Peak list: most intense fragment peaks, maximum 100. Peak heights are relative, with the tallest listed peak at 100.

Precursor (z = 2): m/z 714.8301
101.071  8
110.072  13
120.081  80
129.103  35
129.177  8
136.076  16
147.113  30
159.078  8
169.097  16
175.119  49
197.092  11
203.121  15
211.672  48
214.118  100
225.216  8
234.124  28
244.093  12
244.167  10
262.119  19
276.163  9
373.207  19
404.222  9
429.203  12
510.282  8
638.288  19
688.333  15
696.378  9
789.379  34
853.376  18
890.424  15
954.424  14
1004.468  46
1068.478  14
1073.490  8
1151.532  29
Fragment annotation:
mz,ion
175.119,y1 +R
276.163,y2 +T
404.222,y3 +Q
638.288,y5 +SM(+15.99)
853.376,y7 +TN
954.424,y8 +T
1068.478,y9 +N
214.118,b2 +VN
688.333,y6-CH4SO
789.379,y7-CH4SO
890.424,y8-CH4SO
1004.468,y9-CH4SO
1151.532,y10-CH4SO
197.092,b2-NH3
234.124,int NF-CO
262.119,int NF
101.071,imm(Q)
120.081,imm(F)
Proposed peptides: {"VNFNTTNSM(+15.99)QTR": "confident"}
Formula: C57H93N19O22S
Explained intensity: 65%
Order not shown by the fragments: V1-N2, T6-N7, S8-M9

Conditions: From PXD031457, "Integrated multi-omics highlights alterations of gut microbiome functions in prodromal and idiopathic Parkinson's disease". Proteolysis: trypsin. The experiment used Q Exactive HF as its mass spectrometer.